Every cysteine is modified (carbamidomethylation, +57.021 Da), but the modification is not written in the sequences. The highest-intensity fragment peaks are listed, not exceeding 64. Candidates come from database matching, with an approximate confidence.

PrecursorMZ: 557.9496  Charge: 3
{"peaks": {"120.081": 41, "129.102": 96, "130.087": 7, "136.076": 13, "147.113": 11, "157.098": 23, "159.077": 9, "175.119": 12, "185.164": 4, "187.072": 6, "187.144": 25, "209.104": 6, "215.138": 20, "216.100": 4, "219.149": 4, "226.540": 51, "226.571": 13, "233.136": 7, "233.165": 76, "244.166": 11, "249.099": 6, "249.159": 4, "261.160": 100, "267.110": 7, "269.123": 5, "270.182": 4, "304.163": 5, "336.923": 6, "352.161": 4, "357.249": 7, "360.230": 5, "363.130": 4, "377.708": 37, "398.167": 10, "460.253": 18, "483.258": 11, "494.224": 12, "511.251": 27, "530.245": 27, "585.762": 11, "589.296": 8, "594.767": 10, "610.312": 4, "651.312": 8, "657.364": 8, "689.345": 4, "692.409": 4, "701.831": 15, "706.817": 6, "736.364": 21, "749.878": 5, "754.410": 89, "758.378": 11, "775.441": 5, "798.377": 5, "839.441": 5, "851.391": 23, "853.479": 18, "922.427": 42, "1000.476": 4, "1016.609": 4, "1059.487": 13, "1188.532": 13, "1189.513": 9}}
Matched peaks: 120.08 -> imm F; 129.10 -> a2; 157.10 -> b2; 175.12 -> y1; 270.18 -> b3; 304.16 -> y2; 460.25 -> y4; 530.25 -> y9^2; 585.76 -> y10-H2O^2; 589.30 -> y5; 594.77 -> y10^2; 651.31 -> y11^2; 701.83 -> y12^2; 736.36 -> y6; 758.38 -> y13^2; 851.39 -> y7; 922.43 -> y8; 1059.49 -> y9; 1188.53 -> y10
Potential peptides:
* GVLTIEHADFEGVER [high, 99%]
Mods: none
Theoretical neutral mass: 1670.8264 Da
Precursor error: +0.3 ppm
Explained intensity: 37%
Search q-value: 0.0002
Likely co-fragmented peptide: LFVPGNELPK, charge 2, m/z 557.32; its peaks: 147.11 -> y1; 244.17 -> y2; 261.16 -> b2; 357.25 -> y3; 360.23 -> b3; 754.41 -> y7; 853.48 -> y8

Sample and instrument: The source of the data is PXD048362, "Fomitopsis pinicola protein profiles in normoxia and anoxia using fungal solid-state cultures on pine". The sample was taken from Fomitopsis pinicola. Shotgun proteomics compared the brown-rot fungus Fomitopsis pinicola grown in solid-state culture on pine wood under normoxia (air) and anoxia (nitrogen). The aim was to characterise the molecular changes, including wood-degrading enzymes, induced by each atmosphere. Digestion was done with trypsin. Spectrometer: Orbitrap Exploris 480.